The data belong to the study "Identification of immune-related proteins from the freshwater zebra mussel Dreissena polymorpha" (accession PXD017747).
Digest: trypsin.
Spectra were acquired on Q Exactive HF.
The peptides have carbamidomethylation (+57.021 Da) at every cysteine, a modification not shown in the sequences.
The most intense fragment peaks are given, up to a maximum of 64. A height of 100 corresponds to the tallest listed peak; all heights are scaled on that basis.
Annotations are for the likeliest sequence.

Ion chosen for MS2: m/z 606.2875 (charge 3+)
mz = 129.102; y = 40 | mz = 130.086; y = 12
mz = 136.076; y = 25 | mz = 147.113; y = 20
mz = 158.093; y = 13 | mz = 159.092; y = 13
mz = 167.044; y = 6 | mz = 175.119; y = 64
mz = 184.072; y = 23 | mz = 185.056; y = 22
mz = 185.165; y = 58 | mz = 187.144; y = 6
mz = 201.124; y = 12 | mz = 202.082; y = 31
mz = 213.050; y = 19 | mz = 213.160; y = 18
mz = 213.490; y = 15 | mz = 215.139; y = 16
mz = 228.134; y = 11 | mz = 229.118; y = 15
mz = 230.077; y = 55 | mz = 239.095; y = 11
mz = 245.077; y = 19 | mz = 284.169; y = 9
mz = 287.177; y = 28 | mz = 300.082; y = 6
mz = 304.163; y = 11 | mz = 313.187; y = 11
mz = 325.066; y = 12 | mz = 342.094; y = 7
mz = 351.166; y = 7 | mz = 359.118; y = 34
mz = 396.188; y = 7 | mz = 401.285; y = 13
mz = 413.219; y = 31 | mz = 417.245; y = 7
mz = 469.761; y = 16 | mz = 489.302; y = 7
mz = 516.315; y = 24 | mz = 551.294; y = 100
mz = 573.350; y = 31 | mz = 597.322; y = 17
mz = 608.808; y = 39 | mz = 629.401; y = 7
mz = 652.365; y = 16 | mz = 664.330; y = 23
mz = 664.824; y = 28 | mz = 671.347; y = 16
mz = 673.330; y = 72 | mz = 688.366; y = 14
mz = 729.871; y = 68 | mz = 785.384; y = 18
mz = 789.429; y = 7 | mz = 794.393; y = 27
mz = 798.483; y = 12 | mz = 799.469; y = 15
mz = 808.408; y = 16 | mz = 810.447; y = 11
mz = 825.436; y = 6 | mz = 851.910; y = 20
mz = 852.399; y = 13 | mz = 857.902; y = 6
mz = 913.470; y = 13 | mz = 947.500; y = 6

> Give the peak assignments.
175.119 y1 +R, 304.163 y2 +E, 573.350 y4 +IR, 287.177 y4^2, 688.366 y5 +D, 825.436 y6 +H, 413.219 y6^2, 469.761 y7^2 +L, 551.294 y8^2 +Y, 608.808 y9^2 +D, 673.330 y10^2 +E, 729.871 y11^2 +L, 794.393 y12^2 +E, 851.910 y13^2 +D, 230.077 b2 +ND, 359.118 b3 +E, 158.093 y1-NH3, 671.347 y5-NH3, 808.408 y6-NH3, 664.330 y10-H2O^2, 664.824 y10-NH3^2, 785.384 y12-H2O^2, 213.050 b2-NH3, 342.094 b3-NH3, 202.082 a2, 201.124 DI-CO internal, 229.118 DI internal, 245.077 DE internal, 136.076 imm(Y)

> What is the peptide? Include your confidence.
1. NDELEDYLHDIRER, probability 99%